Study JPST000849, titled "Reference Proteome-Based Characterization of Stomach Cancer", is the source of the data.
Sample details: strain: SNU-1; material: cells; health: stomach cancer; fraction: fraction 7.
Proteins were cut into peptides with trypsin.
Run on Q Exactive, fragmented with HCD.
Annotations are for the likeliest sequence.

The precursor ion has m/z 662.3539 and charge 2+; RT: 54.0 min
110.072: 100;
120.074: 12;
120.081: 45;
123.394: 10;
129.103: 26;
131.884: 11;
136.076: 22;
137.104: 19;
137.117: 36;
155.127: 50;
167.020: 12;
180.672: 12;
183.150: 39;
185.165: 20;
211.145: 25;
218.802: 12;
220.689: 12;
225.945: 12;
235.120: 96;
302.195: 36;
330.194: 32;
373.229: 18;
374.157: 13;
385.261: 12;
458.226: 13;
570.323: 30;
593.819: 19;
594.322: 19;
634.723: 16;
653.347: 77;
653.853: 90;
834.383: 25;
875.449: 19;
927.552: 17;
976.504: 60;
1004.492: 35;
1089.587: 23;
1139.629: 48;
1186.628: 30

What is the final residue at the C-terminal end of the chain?
K, lysine.

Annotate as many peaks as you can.
155.13 = y1, 302.20 = y2, 373.23 = y3, 875.45 = y9, 976.50 = y10, 1089.59 = y11, 1186.63 = y12, 593.82 = y12²⁺, 235.12 = b2, 137.12 = y1-H2O, 330.19 = b3-H2O, 834.38 = b9-H2O, 1004.49 = b11-H2O, 653.35 = precursor-H2O²⁺, 183.15 = int PL-CO, 211.15 = int PL, 110.07 = immonium H, 120.08 = immonium F, 594.32 = y12²⁺ iso1, 653.85 = precursor-H2O²⁺ iso1

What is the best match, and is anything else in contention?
{"HPLTGGGMTVAFK[Label:13C(6)15N(2)]": "confident"}

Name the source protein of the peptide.
Squalene monooxygenase (SQLE, Q14534), residues 414 to 426.